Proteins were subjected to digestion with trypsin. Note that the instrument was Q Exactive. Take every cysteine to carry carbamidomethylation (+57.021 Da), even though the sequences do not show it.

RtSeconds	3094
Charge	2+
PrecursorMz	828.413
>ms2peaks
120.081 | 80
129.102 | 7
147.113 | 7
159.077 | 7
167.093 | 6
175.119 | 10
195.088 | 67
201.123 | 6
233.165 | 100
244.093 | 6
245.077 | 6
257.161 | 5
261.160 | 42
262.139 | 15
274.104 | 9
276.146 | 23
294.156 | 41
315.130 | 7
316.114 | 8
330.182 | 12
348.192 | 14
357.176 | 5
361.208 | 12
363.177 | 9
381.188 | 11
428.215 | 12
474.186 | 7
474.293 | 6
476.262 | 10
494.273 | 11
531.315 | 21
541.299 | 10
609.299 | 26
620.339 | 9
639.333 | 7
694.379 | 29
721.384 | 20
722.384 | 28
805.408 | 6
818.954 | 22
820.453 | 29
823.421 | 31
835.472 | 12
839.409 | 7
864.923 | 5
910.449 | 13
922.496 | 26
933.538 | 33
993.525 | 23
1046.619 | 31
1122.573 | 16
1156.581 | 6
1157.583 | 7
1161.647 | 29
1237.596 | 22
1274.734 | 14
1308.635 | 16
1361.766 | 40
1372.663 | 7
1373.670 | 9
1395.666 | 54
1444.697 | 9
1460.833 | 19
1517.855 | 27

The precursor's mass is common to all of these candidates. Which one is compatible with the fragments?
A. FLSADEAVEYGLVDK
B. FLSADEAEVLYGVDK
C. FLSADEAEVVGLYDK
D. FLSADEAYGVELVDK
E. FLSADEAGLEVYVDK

A, FLSADEAVEYGLVDK.

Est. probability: 99%
Labelled peaks: a2 233.165 | F immonium 120.081 | y13 1395.666 | b2 261.160 | y7 823.421 | y6 694.379 | y8 922.496 | y9 993.525 | y11 1237.596 | y5 531.315 | y10 1122.573 | y12 1308.635 | y2 262.139 | b3 348.192 | b3-18 330.182 | y3 361.208 | int SAD 274.104 | int ADE 316.114 | int SA 159.077 | y1 147.113 | y1-18 129.102 | int LS 201.123 | int DE 245.077 | y7-18 805.408 | y4 474.293
Probably co-isolated: HGVSLDIIVTSTGLSR (2+), giving y1 175.119 | b2 195.088 | b3 294.156 | b4 381.188 | b5 494.273 | b6 609.299 | y6 620.339 | y7 721.384 | b7 722.384 | y8 820.453 | b8 835.472 | y9 933.538 | y10 1046.619 | y11 1161.647 | y12 1274.734 | y13 1361.766 | y14 1460.833 | y15 1517.855